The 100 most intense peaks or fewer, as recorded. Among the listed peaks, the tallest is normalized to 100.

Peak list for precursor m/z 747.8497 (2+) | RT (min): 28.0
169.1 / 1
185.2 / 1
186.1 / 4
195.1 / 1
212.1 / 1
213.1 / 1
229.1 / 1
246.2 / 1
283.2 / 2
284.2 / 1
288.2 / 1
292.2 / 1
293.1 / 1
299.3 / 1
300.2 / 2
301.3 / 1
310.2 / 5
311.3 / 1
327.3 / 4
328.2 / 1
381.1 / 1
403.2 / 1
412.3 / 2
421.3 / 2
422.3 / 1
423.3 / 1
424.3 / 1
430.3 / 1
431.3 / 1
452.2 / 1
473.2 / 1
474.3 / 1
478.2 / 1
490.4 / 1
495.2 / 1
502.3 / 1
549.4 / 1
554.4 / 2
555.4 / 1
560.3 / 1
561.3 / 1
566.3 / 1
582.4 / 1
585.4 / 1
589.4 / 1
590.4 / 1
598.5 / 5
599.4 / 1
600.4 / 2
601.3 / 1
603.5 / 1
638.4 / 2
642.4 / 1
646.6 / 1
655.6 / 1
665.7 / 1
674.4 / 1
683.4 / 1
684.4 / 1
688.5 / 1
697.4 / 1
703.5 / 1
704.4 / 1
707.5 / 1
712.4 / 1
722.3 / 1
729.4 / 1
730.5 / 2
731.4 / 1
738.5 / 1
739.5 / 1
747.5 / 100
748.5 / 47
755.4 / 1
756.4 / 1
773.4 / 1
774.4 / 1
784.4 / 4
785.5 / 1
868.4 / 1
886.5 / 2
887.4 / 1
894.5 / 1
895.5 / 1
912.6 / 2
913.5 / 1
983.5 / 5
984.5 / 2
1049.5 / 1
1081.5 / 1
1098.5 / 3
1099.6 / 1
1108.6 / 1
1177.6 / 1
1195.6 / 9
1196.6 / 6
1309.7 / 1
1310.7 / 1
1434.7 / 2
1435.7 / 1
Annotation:
mz,ion
169.1,b2-NH3
186.1,b2
283.2,b3-NH3
292.2,y2-H2O
300.2,b3
310.2,y2
423.3,y3
424.3,y3 isotope
495.2,b5-NH3
554.4,y4
555.4,y4 isotope
566.3,b6-NH3
589.4,y10-H2O++
598.5,y10++
683.4,y5
684.4,y5 isotope
703.5,y12-H2O++
712.4,y12++
784.4,y6
785.5,y6 isotope
894.5,y7-H2O
895.5,y7-NH3
912.6,y7
913.5,y7 isotope
983.5,y8
984.5,y8 isotope
1081.5,y9-NH3
1098.5,y9
1099.6,y9 isotope
1177.6,y10-H2O
1195.6,y10
1196.6,y10 isotope
1309.7,y11
1310.7,y11 isotope
Call: ANNPDAQTEMIYK
Conf.: confident, 99%
Competing matches: nothing close
Modifications: none | Molecular formula: C63H99N17O23S | Monoisotopic mass: 1493.6820 Da | Intensity explained: 25% | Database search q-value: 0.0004 | Stretches of unproven order: Y12-K13

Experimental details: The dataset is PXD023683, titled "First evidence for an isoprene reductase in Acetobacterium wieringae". The sample: organism: enrichment culture (Acetobacterium wieringae and Comamonas sp.); material: cells; medium: H2/bicarbonate minimal medium; treatment: no isoprene; time: 10 days. Digest: trypsin. Acquisition details: instrument Orbitrap Fusion Lumos, fragmentation HCD. Fragment m/z values are accurate only to about 0.5.